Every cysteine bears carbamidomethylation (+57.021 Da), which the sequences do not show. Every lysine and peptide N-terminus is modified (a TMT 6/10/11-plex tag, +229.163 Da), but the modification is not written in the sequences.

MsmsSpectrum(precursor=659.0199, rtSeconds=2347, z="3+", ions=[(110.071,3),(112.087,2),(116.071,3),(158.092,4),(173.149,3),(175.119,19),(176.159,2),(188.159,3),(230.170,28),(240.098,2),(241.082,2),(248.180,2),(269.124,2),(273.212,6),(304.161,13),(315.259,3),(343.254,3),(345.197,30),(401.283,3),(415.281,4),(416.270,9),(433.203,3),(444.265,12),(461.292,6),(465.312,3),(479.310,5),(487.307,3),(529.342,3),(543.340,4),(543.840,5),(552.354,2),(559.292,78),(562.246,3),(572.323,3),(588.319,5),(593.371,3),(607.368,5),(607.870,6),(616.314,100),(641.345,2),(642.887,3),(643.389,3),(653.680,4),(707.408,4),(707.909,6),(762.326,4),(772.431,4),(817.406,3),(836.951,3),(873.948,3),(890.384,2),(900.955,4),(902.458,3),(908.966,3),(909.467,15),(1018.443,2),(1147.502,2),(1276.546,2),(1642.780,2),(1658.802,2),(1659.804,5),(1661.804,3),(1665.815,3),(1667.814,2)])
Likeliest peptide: LKEQQQAEEQ(deam)ER
How sure: 0.99
Other possibilities: n/a
Modifications: deamidation on Q10; Calculated monoisotopic mass: 1974.0424 Da; Explained intensity: 27%; Backbone bonds with an ion: 10 of 11; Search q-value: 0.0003; Protein match: Myosin heavy chain 95F (jar, Q01989); Position in protein: 913-924; Species: Drosophila melanogaster; Neutral mass: 1974.038 Da
Ion assignments: R-NH3 immonium at 112.087, y1-NH3 at 158.092, y1 at 175.119, whole tag at 230.170, y2 at 304.161, a1 at 315.259, b1 at 343.254, b3++ at 415.281, y3 at 433.203, b4++ at 479.310, b5++ at 543.340, b5++ iso1 at 543.840, y4 at 562.246, b6++ at 607.368, b6++ iso1 at 607.870, b7++ at 642.887, b7++ iso1 at 643.389, b8++ at 707.408, b8++ iso1 at 707.909, y6 at 762.326, y7 at 890.384, y8 at 1018.443

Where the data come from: The biological source of the sample is Drosophila melanogaster. The sample: material: embryos; time: 18-24 h after egg laying; extract: anti-HA immunoprecipitation; mixed conditions: BRWD3-HA IP and Oregon-R control IP, 3 replicates each. The enzyme used for digestion was trypsin. The peptide ions were fragmented by HCD; the mass spectrometer was Orbitrap Fusion.